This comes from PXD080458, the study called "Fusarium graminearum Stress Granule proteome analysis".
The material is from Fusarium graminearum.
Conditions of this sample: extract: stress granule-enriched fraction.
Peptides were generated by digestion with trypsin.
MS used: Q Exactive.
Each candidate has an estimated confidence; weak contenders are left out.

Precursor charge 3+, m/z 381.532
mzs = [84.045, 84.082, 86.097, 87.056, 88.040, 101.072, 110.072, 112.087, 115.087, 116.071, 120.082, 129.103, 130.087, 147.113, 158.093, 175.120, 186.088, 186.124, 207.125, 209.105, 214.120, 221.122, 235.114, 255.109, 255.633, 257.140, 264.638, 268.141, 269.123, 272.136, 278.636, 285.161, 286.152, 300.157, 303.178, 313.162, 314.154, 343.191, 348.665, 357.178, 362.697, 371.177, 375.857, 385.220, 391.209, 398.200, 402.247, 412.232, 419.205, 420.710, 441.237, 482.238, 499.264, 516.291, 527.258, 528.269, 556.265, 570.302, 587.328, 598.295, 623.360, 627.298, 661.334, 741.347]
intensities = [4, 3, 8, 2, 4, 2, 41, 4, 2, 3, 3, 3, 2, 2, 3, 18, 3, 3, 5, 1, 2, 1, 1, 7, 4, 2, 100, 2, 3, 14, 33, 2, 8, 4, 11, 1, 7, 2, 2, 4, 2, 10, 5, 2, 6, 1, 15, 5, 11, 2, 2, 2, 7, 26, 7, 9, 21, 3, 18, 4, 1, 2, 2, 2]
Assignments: {"y1": 175.120, "y2": 303.178, "y3": 402.247, "y4": 516.291, "y5": 587.328, "y6++": 362.697, "y8+++": 343.191, "b2": 272.136, "b3": 419.205, "b4": 556.265, "b4++": 278.636, "b5": 627.298, "b5++": 314.154, "b6": 741.347, "b6++": 371.177, "b7++": 420.710, "y1-NH3": 158.093, "y2-NH3": 286.152, "y3-NH3": 385.220, "y4-NH3": 499.264, "y5-NH3": 570.302, "b2-NH3": 255.109, "a1": 88.040, "a3": 391.209, "a4": 528.269, "prec-NH3+++": 375.857, "int AN": 186.088, "int NV-CO": 186.124, "int HA": 209.105, "int NV": 214.120, "int RFH": 441.237, "Imm-Q-NH3": 84.045, "Imm-N": 87.056, "Imm-Q": 101.072, "Imm-H": 110.072, "Imm-R-NH3": 112.087, "Imm-F": 120.082}
Match: DRFHANVQR
P(correct): 0.99
Calculated mass: 1141.5741 Da
Share of listed intensity explained: 64%
Cleavages seen: 8 of 8
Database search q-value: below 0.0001
Source protein: Ribosomal protein S15 (FUG_LOCUS562327, A0A2H3HJT3)
Protein positions: 179-187
Protein's organism: Gibberella zeae
Neutral mass: 1141.574 Da
Residues whose order the peaks leave open: none